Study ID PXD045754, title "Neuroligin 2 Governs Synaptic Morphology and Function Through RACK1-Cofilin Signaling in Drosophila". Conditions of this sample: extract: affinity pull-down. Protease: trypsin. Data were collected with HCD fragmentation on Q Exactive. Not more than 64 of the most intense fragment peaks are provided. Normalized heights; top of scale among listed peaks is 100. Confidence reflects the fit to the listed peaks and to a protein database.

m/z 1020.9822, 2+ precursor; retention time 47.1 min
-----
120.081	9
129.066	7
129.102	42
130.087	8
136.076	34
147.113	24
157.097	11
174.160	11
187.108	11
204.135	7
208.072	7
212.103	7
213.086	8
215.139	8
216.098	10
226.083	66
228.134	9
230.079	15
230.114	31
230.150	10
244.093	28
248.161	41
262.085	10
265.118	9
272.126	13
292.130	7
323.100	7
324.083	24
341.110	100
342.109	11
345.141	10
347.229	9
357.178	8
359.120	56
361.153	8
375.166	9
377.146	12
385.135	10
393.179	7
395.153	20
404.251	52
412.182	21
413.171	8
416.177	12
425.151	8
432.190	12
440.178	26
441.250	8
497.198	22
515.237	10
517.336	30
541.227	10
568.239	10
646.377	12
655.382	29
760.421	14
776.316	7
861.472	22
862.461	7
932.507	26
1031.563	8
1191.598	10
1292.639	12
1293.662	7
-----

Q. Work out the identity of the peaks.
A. 129.066 = internal GA | 129.102 = y1-H2O | 130.087 = y1-NH3 | 136.076 = immonium Y | 147.113 = y1 | 157.097 = internal VG | 216.098 = a2 | 226.083 = b2-H2O | 228.134 = internal VGA | 230.079 = internal ND | 230.150 = y2-H2O | 244.093 = b2 | 248.161 = y2 | 262.085 = internal TC(cam) | 265.118 = internal YT | 272.126 = internal DVG | 292.130 = internal GAY | 341.110 = b3-H2O | 345.141 = internal TNE | 347.229 = y3 | 357.178 = internal NEI | 359.120 = b3 | 361.153 = internal TC(cam)V | 393.179 = internal GAYT | 404.251 = y4 | 416.177 = internal ATNE | 425.151 = internal YTC(cam) | 432.190 = internal TC(cam)VA | 440.178 = b4-H2O | 497.198 = b5-H2O | 517.336 = y5 | 568.239 = b6-H2O | 646.377 = y6 | 760.421 = y7 | 861.472 = y8 | 932.507 = y9 | 1191.598 = y11

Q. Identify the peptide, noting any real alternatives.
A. ENDVGAYTC(cam)VATNEIGVTK (near certain)

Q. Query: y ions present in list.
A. y1, y2, y3, y4, y5, y6, y7, y8, y9 and y11.